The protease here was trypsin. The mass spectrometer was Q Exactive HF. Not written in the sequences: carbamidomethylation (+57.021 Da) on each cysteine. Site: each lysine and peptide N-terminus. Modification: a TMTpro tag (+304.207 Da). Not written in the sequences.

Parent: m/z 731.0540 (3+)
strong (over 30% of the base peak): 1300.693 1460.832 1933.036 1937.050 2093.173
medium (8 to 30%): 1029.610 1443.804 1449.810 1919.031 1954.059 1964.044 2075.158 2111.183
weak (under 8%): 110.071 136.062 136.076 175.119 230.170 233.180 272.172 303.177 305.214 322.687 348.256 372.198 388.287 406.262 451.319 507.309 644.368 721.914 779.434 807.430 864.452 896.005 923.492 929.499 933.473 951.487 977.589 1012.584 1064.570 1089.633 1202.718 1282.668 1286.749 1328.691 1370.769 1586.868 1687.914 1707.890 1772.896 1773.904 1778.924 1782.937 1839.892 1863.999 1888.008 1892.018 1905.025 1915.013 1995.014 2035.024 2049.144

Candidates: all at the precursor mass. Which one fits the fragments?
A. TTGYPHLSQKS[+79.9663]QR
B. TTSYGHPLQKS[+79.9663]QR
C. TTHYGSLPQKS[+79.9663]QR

TTHYGSLPQKS[+79.9663]QR, choice C.

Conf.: almost certain
Matched peaks: 1029.610 -> y6-H3PO4, 1449.810 -> y10-H3PO4, 1286.749 -> y9-H3PO4, 951.487 -> b6, 933.473 -> b6-H2O, 110.071 -> immonium H, 1586.868 -> y11-H3PO4, 175.119 -> y1, 303.177 -> y2, 1687.914 -> y12-H3PO4, 644.368 -> b3, 305.214 -> tag ion, 406.262 -> b1, 1064.570 -> b7, 507.309 -> b2, 807.430 -> b4, 896.005 -> b11-H3PO4²⁺, 136.076 -> immonium Y, 322.687 -> b3²⁺, 864.452 -> b5, 372.198 -> y3-H3PO4, 779.434 -> a4, 923.492 -> a6